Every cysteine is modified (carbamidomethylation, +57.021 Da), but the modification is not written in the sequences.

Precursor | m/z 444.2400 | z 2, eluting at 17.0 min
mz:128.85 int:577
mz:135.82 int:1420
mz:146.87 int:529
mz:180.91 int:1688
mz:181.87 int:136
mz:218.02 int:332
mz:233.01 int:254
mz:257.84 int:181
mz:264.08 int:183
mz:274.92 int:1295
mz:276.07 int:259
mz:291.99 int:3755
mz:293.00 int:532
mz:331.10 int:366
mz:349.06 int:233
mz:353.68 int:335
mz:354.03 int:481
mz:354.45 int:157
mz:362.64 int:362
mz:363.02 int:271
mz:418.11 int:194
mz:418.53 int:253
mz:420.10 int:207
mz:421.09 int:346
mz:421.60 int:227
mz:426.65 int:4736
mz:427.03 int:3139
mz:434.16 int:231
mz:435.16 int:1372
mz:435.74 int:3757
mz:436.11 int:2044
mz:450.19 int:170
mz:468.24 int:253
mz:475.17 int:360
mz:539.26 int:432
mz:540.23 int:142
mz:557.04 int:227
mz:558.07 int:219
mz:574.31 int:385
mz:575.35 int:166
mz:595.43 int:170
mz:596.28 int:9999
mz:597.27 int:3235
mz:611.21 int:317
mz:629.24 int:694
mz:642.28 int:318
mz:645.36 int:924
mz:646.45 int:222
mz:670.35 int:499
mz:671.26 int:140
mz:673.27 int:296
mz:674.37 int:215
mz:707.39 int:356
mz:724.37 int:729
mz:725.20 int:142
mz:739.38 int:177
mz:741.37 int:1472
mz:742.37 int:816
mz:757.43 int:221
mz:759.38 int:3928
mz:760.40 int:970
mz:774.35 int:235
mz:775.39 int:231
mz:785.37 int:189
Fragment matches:
218.02  y2 +AK
468.24  y4 +HI
596.28  y6 +GA
291.99  b2 +YQ
349.06  b3 +G
420.10  b4 +A
557.04  b5 +H
670.35  b6 +I
741.37  b7 +A
707.39  y7-17
274.92  b2-17
642.28  a6
435.16  precursor-18^2+
436.11  precursor-17^2+
597.27  y6 isotope
671.26  b6 isotope
742.37  b7 isotope
Sequence: YQGAHIAK
Confidence: secure, 99%
Modifications: none; Chemical formula: C40H62N12O11; Precursor error: -0.7 ppm; Share of listed intensity explained: 45%; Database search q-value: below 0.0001; Measured neutral mass: 886.465 Da; Order not fixed by the main ion series: Y1-Q2

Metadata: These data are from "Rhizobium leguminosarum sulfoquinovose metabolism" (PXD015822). Species sampled: Rhizobium cf. leguminosarum. Recorded for this sample: material: whole cell lysate; treatment: sulfoquinovose. Digestion enzyme: trypsin. Fragment spectra were generated by CID and measured on LTQ Orbitrap Elite. Fragment m/z values are accurate only to about 0.5.